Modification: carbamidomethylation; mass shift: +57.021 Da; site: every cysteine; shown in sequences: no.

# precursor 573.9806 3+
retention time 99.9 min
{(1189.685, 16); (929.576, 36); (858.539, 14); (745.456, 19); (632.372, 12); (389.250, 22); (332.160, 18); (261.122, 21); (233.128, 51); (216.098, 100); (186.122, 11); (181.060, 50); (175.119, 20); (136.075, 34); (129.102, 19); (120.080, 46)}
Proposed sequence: SQISDPYALLKDLTR - confident
PTMs: none
Elemental formula: C76H126N20O25
Calculated mass: 1718.9203 Da
Error: -0.2 ppm
Cleavages seen: 8 of 14
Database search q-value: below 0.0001
Neutral mass: 1718.920 Da
Fragment matches:
175.119,y1+
389.250,y3+
632.372,y5+
745.456,y6+
858.539,y7+
929.576,y8+
1189.685,y10+
216.098,b2+
186.122,y3-H2O++
233.128,internal-PY-CO
261.122,internal-PY
332.160,internal-PYA
136.075,immonium Y

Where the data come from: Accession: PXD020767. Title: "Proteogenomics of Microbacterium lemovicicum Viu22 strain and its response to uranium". The origin of the sample is Microbacterium sp. LEw-1055. Sample conditions: strain: Viu22. Proteins were subjected to digestion with trypsin. Acquisition was done on Q Exactive HF.